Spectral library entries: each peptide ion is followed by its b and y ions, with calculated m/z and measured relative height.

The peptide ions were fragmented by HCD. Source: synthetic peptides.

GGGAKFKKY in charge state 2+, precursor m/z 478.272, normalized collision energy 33
mz 115.050 intens 14.0 "b2"; mz 172.072 intens 24.0 "b3"; mz 182.081 intens 47.0 "y1"; mz 243.109 intens 20.0 "b4"; mz 310.176 intens 46.0 "y2"; mz 371.204 intens 16.0 "b5"; mz 387.735 intens 100.0 "b8²⁺"; mz 421.250 intens 20.0 "y7²⁺"
mz 449.761 intens 27.0 "y8²⁺"; mz 518.272 intens 56.0 "b6"; mz 585.340 intens 17.0 "y4"; mz 646.367 intens 13.0 "b7"; mz 713.434 intens 19.0 "y5"

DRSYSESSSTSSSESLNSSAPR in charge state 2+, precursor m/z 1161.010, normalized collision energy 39
mz 175.119 intens 43.4 "y1"; mz 272.135 intens 28.3 "b2"; mz 272.172 intens 67.9 "y2"; mz 343.209 intens 26.4 "y3"; mz 359.167 intens 11.3 "b3"; mz 430.241 intens 28.3 "y4"; mz 517.273 intens 24.5 "y5"; mz 522.231 intens 9.4 "b4"
mz 609.263 intens 9.4 "b5"; mz 631.316 intens 17.0 "y6"; mz 738.305 intens 35.8 "b6"; mz 744.400 intens 13.2 "y7"; mz 825.337 intens 7.6 "b7"; mz 831.432 intens 56.6 "y8"; mz 912.369 intens 11.3 "b8"; mz 960.474 intens 13.2 "y9"
mz 999.401 intens 13.2 "b9"; mz 1047.506 intens 18.9 "y10"; mz 1100.449 intens 11.3 "b10"; mz 1103.496 intens 100.0 "y21²⁺"; mz 1134.539 intens 22.6 "y11"; mz 1187.481 intens 13.2 "b11"; mz 1221.571 intens 26.4 "y12"; mz 1274.513 intens 9.4 "b12"
mz 1322.618 intens 13.2 "y13"; mz 1409.650 intens 28.3 "y14"; mz 1490.588 intens 17.0 "b14"; mz 1496.682 intens 18.9 "y15"; mz 1577.620 intens 7.6 "b15"; mz 1583.714 intens 28.3 "y16"; mz 1799.789 intens 7.6 "y18"

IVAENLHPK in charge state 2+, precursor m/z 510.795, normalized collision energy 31
mz 147.113 intens 26.0 "y1"; mz 213.160 intens 33.0 "b2"; mz 244.166 intens 15.0 "y2"; mz 284.197 intens 4.0 "b3"; mz 304.679 intens 3.0 "y5²⁺"; mz 381.224 intens 6.0 "y3"; mz 404.719 intens 7.0 "y7²⁺"; mz 454.253 intens 13.0 "y8²⁺"
mz 494.309 intens 3.0 "y4"; mz 608.352 intens 9.0 "y5"; mz 640.366 intens 3.0 "b6"; mz 737.394 intens 15.0 "y6"; mz 808.431 intens 100.0 "y7"; mz 907.500 intens 14.0 "y8"

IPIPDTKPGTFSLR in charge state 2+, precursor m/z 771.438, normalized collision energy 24
mz 175.119 intens 4.0 "y1"; mz 211.144 intens 24.0 "b2"; mz 324.228 intens 16.0 "b3"; mz 503.788 intens 5.0 "y9²⁺"; mz 536.308 intens 6.0 "b5"; mz 609.828 intens 100.0 "y11²⁺"; mz 666.370 intens 16.0 "y12²⁺"; mz 714.896 intens 31.0 "y13²⁺"
mz 765.451 intens 8.0 "b7"; mz 777.425 intens 21.0 "y7"; mz 905.520 intens 3.0 "y8"; mz 1006.568 intens 10.0 "y9"; mz 1121.595 intens 3.0 "y10"; mz 1218.648 intens 44.0 "y11"; mz 1331.732 intens 7.0 "y12"

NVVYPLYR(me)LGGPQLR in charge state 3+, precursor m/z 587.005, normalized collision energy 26
mz 214.119 intens 17.0 "b2"; mz 313.187 intens 10.0 "b3"; mz 642.383 intens 33.0 "y11²⁺"; mz 723.914 intens 52.0 "y12²⁺"; mz 773.449 intens 100.0 "y13²⁺"

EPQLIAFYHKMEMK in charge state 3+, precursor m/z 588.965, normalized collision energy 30
mz 147.113 intens 14.9 "y1"; mz 278.153 intens 19.5 "y2"; mz 402.199 intens 10.3 "y6²⁺"; mz 407.196 intens 1.1 "y3"; mz 483.730 intens 13.8 "y7²⁺"; mz 538.236 intens 8.0 "y4"; mz 557.265 intens 23.0 "y8²⁺"; mz 592.783 intens 100.0 "y9²⁺"
mz 649.325 intens 59.8 "y10²⁺"; mz 666.331 intens 12.6 "y5"; mz 705.867 intens 29.9 "y11²⁺"; mz 769.897 intens 9.2 "y12²⁺"; mz 803.390 intens 14.9 "y6"; mz 962.498 intens 3.4 "b8"; mz 966.454 intens 11.5 "y7"; mz 1113.522 intens 8.0 "y8"
mz 1184.559 intens 8.0 "y9"

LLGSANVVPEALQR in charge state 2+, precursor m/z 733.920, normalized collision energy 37
mz 175.119 intens 14.0 "y1"; mz 227.175 intens 17.0 "b2"; mz 284.197 intens 6.0 "b3"; mz 303.178 intens 4.0 "y2"; mz 371.229 intens 2.0 "b4"; mz 416.262 intens 3.0 "y3"; mz 487.299 intens 22.0 "y4"; mz 556.309 intens 3.0 "b6"
mz 616.341 intens 3.0 "y5"; mz 655.377 intens 3.0 "b7"; mz 713.394 intens 100.0 "y6"; mz 812.462 intens 52.0 "y7"; mz 911.531 intens 14.0 "y8"; mz 1025.574 intens 20.0 "y9"; mz 1096.611 intens 11.0 "y10"; mz 1183.643 intens 4.0 "y11"
mz 1240.664 intens 21.0 "y12"

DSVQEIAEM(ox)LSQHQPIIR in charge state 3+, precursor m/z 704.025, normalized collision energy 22
mz 175.119 intens 3.0 "y1"; mz 203.066 intens 11.0 "b2"; mz 302.135 intens 16.0 "b3"; mz 382.232 intens 2.0 "y6²⁺"; mz 430.193 intens 14.0 "b4"; mz 446.262 intens 1.0 "y7²⁺"; mz 489.778 intens 11.0 "y8²⁺"; mz 498.340 intens 4.0 "y4"
mz 546.320 intens 5.0 "y9²⁺"; mz 559.236 intens 23.0 "b5"; mz 619.837 intens 9.0 "y10²⁺"; mz 626.398 intens 1.0 "y5"; mz 672.320 intens 12.0 "b6"; mz 684.359 intens 29.0 "y11²⁺"; mz 719.877 intens 100.0 "y12²⁺"; mz 743.357 intens 5.0 "b7"
mz 776.419 intens 66.0 "y13²⁺"; mz 840.941 intens 90.0 "y14²⁺"; mz 904.970 intens 83.0 "y15²⁺"; mz 954.504 intens 9.0 "y16²⁺"; mz 1019.435 intens 1.0 "b9"

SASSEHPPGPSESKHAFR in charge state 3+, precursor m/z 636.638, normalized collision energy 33
mz 159.076 intens 12.0 "b2"; mz 175.119 intens 6.0 "y1"; mz 246.108 intens 3.0 "b3"; mz 265.645 intens 10.0 "y4²⁺"; mz 322.187 intens 1.0 "y2"; mz 373.209 intens 7.0 "y6²⁺"; mz 393.224 intens 7.0 "y3"; mz 529.773 intens 6.0 "y9²⁺"
mz 530.283 intens 21.0 "y4"; mz 558.283 intens 7.0 "y10²⁺"; mz 582.252 intens 1.0 "b12²⁺"; mz 599.242 intens 12.0 "b6"; mz 606.810 intens 24.0 "y11²⁺"; mz 655.336 intens 100.0 "y12²⁺"; mz 658.378 intens 3.0 "y5"; mz 723.865 intens 7.0 "y13²⁺"
mz 745.410 intens 7.0 "y6"; mz 788.387 intens 1.0 "y14²⁺"; mz 831.903 intens 6.0 "y15²⁺"; mz 850.369 intens 6.0 "b9"; mz 867.398 intens 1.0 "b17²⁺"; mz 874.453 intens 4.0 "y7"; mz 875.419 intens 26.0 "y16²⁺"; mz 910.937 intens 3.0 "y17²⁺"
mz 961.485 intens 5.0 "y8"; mz 1058.538 intens 2.0 "y9"; mz 1115.559 intens 5.0 "y10"; mz 1163.496 intens 2.0 "b12"; mz 1212.612 intens 7.0 "y11"; mz 1250.528 intens 1.0 "b13"; mz 1309.665 intens 8.0 "y12"

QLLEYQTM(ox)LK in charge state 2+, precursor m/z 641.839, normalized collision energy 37
mz 147.113 intens 49.0 "y1"; mz 242.150 intens 76.0 "b2"; mz 260.197 intens 43.0 "y2"; mz 355.234 intens 37.0 "b3"; mz 407.232 intens 55.0 "y3"; mz 508.280 intens 100.0 "y4"; mz 636.339 intens 45.0 "y5"; mz 647.340 intens 5.0 "b5"
mz 799.402 intens 94.0 "y6"; mz 928.444 intens 54.0 "y7"; mz 1041.529 intens 59.0 "y8"

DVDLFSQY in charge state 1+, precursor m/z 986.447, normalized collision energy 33
mz 215.103 intens 17.0 "b2"; mz 310.140 intens 6.0 "y2"; mz 330.130 intens 100.0 "b3"; mz 397.172 intens 3.0 "y3"; mz 443.214 intens 25.0 "b4"; mz 590.282 intens 6.0 "b5"; mz 677.314 intens 2.0 "b6"

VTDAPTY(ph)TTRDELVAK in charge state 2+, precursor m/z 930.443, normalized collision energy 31
mz 147.113 intens 19.0 "y1"; mz 201.123 intens 12.0 "b2"; mz 218.150 intens 51.0 "y2"; mz 316.150 intens 34.0 "b3"; mz 317.218 intens 22.0 "y3"; mz 387.187 intens 15.0 "b4"; mz 430.302 intens 8.0 "y4"; mz 559.345 intens 11.0 "y5"
mz 674.372 intens 3.0 "y6"; mz 715.795 intens 15.0 "b12²⁺"; mz 737.353 intens 96.0 "y12²⁺"; mz 772.337 intens 18.0 "b13²⁺"; mz 772.871 intens 100.0 "y13²⁺"; mz 821.872 intens 2.0 "b14²⁺"; mz 828.318 intens 2.0 "b7"; mz 830.385 intens 23.0 "y14²⁺"
mz 880.909 intens 24.0 "y15²⁺"; mz 931.521 intens 4.0 "y8"; mz 1032.568 intens 10.0 "y9"; mz 1186.514 intens 3.0 "b10"; mz 1275.598 intens 3.0 "y10"; mz 1301.541 intens 7.0 "b11"; mz 1376.646 intens 8.0 "y11"; mz 1430.583 intens 7.0 "b12"
mz 1473.698 intens 36.0 "y12"; mz 1543.668 intens 9.0 "b13"; mz 1544.736 intens 8.0 "y13"; mz 1642.736 intens 16.0 "b14"; mz 1659.763 intens 2.0 "y14"; mz 1713.773 intens 3.0 "b15"